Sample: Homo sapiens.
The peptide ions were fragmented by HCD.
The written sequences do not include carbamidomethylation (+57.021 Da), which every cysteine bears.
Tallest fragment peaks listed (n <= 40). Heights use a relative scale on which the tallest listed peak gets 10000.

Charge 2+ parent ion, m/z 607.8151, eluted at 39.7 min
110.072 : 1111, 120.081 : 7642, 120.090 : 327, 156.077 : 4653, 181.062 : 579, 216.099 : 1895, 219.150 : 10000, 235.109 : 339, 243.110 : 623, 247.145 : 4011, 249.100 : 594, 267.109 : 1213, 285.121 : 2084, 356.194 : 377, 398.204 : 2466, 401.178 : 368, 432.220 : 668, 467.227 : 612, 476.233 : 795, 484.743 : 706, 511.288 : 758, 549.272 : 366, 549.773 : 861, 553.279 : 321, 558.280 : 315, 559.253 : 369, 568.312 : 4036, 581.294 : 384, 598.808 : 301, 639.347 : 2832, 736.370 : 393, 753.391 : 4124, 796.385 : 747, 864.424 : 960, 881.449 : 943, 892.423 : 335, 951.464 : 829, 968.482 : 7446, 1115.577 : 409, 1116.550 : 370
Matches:
* VFSQNAGLLEH	99%
Modifications: none
Calculated monoisotopic mass: 1213.6091 Da
Backbone bonds with an ion: 10 of 10
From protein: Zinc finger and SCAN domain-containing protein 26 (ZSCAN26, Q16670)
Protein positions: 318-328
Order not shown by the fragments: none
Ions assigned:
m/z 156.077: y1 +H
m/z 285.121: y2 +E
m/z 398.204: y3 +L
m/z 511.288: y4 +L
m/z 568.312: y5 +G
m/z 639.347: y6 +A
m/z 753.391: y7 +N
m/z 881.449: y8 +Q
m/z 968.482: y9 +S
m/z 484.743: y9++
m/z 558.280: y10++ +F
m/z 247.145: b2 +VF
m/z 267.109: y2-H2O
m/z 736.370: y7-NH3
m/z 864.424: y8-NH3
m/z 432.220: y8-H2O++
m/z 476.233: y9-NH3++
m/z 549.272: y10-H2O++
m/z 559.253: b5-NH3
m/z 219.150: a2
m/z 598.808: parent-H2O++
m/z 216.099: internal-SQ
m/z 235.109: internal-FS
m/z 243.110: internal-QN
m/z 356.194: internal-NAGL
m/z 401.178: internal-SQNA
m/z 110.072: imm H
m/z 120.081: imm F